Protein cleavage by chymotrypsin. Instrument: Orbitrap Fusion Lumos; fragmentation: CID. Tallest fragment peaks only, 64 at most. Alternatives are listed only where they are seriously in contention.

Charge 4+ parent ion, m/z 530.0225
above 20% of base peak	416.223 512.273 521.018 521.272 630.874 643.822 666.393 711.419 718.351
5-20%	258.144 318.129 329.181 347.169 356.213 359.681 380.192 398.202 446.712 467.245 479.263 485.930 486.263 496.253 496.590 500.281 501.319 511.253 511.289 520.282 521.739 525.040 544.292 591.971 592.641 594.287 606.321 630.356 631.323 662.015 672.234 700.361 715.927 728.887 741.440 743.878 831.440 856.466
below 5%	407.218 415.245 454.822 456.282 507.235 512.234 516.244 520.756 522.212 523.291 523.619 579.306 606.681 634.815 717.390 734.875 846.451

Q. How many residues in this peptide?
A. The peptide is 18 residues long.

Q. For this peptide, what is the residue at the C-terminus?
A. D (aspartate).

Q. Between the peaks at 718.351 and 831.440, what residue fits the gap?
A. The gap is 113.089, which matches leucine or isoleucine (L/I), residue mass 113.084.

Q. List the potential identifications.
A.
* EKGIDRFDEPVLSMRPLD, 0.99

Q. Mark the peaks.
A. y4 (500.281) | y5 (631.323) | y6 (718.351) | y6^2+ (359.681) | y7 (831.440) | y7^2+ (416.223) | b2 (258.144) | b7 (846.451) | b10^2+ (594.287) | b11^2+ (643.822) | b12^2+ (700.361) | b12^3+ (467.245) | b13^2+ (743.878) | b13^3+ (496.253) | b15^3+ (591.971) | b17^3+ (662.015) | y7-18^2+ (407.218) | b11-18^2+ (634.815) | b13-18^2+ (734.875) | b13^3+ M+1 (496.590)